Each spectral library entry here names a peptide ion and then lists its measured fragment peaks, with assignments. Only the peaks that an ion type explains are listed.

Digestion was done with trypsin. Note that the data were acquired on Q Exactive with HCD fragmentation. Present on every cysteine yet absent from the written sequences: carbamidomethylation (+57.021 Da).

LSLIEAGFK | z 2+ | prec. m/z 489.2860
864.48 21% y8 / 846.47 2% y8-18 /
777.45 23% y7 / 664.36 19% y6 /
551.28 17% y5 / 533.27 2% y5-18 /
422.24 11% y4 / 389.23 2% y7^2 /
351.20 5% y3 / 314.20 2% b3 /
296.20 8% b3-18 / 294.18 2% y2 /
243.13 1% int. IE / 227.17 3% int. LI /
215.14 1% int. IE-28 / 201.12 18% b2 /
199.18 6% int. LI-28 / 183.11 3% b2-18 /
173.13 20% a2 / 147.11 4% y1 /
130.09 2% y1-17 / 129.10 4% y1-18 /
120.08 6% immonium F / 102.06 2% immonium E /
86.10 100% immonium L/I / 84.08 2% immonium K-17 /
84.04 2% immonium E-18
Reliability: 0.99

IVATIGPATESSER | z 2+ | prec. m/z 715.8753
1218.59 26% y12 / 1147.56 13% y11 /
1046.51 22% y10 / 933.42 100% y9 /
916.39 2% y9-17 / 915.41 1% y9-18 /
876.40 48% y8 / 779.35 2% y7 /
708.31 4% y6 / 706.86 3% prec-18^2 /
607.26 3% y5 / 600.79 4% y12-18^2 /
537.34 5% b6-18 / 523.76 3% y10^2 /
498.32 2% b5 / 480.32 10% b5-18 /
478.22 4% y4 / 470.33 3% a5 /
467.22 5% y9^2 / 438.71 6% y8^2 /
385.24 17% b4 / 367.23 30% b4-18 /
357.25 3% a4 / 343.19 5% int. ATIG /
286.17 3% int. ATI / 284.20 12% b3 /
272.16 4% int. VAT / 268.16 5% int. IGP /
254.15 5% int. VAT-18 / 215.14 2% int. TI /
213.16 31% b2 / 187.14 4% int. TI-28 /
185.16 25% a2 / 175.12 4% y1 /
173.09 4% int. AT / 171.11 2% int. VA /
145.10 1% int. AT-28
Reliability: 0.99

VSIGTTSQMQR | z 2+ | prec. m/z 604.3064
1108.54 13% y10 / 1021.50 21% y9 /
1003.49 4% y9-18 / 908.42 97% y8 /
890.41 16% y8-18 / 851.40 26% y7 /
750.35 39% y6 / 649.30 32% y5 /
628.33 8% b7-18 / 562.27 8% y4 /
545.76 4% y10-18^2 / 511.25 7% y9^2 /
502.25 17% y9-18^2 / 445.71 16% y8-18^2 /
434.22 9% y3 / 417.20 3% y3-17 /
303.17 4% y2 / 282.18 17% b3-18 /
258.14 3% int. SIG / 201.12 13% int. SI /
187.11 26% b2 / 183.11 3% int. SI-18 /
175.12 23% y1 / 173.13 20% int. SI-28 /
171.11 3% int. IG / 169.10 39% b2-18 /
159.11 13% a2 / 159.08 3% int. GT /
143.12 3% int. IG-28 / 104.05 4% immonium M /
101.07 3% immonium Q / 86.10 100% immonium L/I /
84.04 4% immonium Q-17
Reliability: 0.99

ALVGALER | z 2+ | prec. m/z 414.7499
644.37 69% y6 / 545.30 95% y5 /
488.28 11% y4 / 417.25 7% y3 /
400.22 2% y3-17 / 322.69 11% y6^2 /
304.16 4% y2 / 284.20 4% b3 /
228.13 2% int. VGA / 185.13 71% b2 /
175.12 14% y1 / 157.13 100% a2 /
157.10 5% int. VG / 129.10 8% int. VG-28 /
86.10 64% immonium L/I / 84.04 4% immonium E-18 /
72.08 51% immonium V
Reliability: 0.99

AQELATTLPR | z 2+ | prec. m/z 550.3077
1011.53 6% y9-17 / 900.51 100% y8 /
882.50 11% y8-18 / 771.47 51% y7 /
658.38 78% y6 / 640.37 2% y6-18 /
587.35 48% y5 / 513.26 2% b5 /
506.28 1% y9-17^2 / 505.79 8% y9-18^2 /
486.30 16% y4 / 442.23 6% b4 /
425.20 7% b4-17 / 385.25 9% y3 /
371.19 4% int. QEL / 353.18 1% int. QEL-18 /
329.14 45% b3 / 314.17 2% int. ELA /
312.12 10% b3-17 / 301.15 1% a3 /
272.17 18% y2 / 258.11 4% int. QE /
255.14 6% y2-17 / 243.13 2% int. EL /
215.14 1% int. TL / 200.10 91% b2 /
185.13 4% int. LA / 183.08 44% b2-17 /
175.12 4% y1 / 172.11 8% a2 /
157.13 1% int. LA-28 / 101.07 2% immonium Q /
86.10 10% immonium L/I / 84.04 1% immonium E-18
Reliability: 0.99